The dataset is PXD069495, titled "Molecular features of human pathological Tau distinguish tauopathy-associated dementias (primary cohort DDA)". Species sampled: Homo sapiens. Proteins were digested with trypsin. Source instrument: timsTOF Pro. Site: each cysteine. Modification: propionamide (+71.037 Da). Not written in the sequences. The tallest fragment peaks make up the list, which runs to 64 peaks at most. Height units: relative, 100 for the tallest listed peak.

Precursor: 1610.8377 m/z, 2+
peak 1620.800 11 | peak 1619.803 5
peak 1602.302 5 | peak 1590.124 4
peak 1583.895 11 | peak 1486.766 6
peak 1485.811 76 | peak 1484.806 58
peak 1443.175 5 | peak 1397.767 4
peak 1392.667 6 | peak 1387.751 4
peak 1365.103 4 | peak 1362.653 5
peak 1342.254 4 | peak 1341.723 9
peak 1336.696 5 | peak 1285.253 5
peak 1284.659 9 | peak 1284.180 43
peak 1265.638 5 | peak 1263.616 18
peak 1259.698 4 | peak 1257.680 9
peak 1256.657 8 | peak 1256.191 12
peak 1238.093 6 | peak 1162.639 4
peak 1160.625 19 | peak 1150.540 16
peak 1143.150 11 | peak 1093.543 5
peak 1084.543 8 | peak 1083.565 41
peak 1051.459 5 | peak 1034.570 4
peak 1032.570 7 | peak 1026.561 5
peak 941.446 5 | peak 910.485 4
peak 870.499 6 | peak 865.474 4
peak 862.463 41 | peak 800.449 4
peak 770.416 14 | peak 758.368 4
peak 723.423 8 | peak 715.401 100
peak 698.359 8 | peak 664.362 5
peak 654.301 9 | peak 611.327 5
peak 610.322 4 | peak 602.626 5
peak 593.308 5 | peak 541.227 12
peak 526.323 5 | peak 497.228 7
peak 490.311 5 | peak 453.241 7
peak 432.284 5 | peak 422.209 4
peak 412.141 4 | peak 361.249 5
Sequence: [Gln->pyro-Glu]-QDSNLIGPEGGVLSSTVVPQVQAVFPEGALTK
Reliability: 90%
Modifications: cyclisation to pyroglutamate on the N-terminus
Mass error: -1.7 ppm
Share of listed intensity explained: 62%
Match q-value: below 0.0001
From protein: Ankyrin-2 (ANK2, Q01484)
Protein's organism: Homo sapiens
Order not fixed by the main ion series: Q1-L5, G7-G11, S14-V17, A23-V24, P26-G28, L30-K32
Assigned peaks: 361.249 y3 | 432.284 y4 | 453.241 int(PQVQ) | 541.227 b5 | 654.301 b6 | 698.359 y7-NH3 | 715.401 y7 | 862.463 y8 | 1032.570 y10 | 1051.459 b11 | 1150.540 b12 | 1160.625 y11 | 1259.698 y12 | 1263.616 b13 | 1284.180 y26++ | 1387.751 y13 | 1484.806 y14 | 1485.811 y14 13C | 1583.895 y15 | 1602.302 parent-NH3++ | 1619.803 b17-H2O | 1620.800 b17-NH3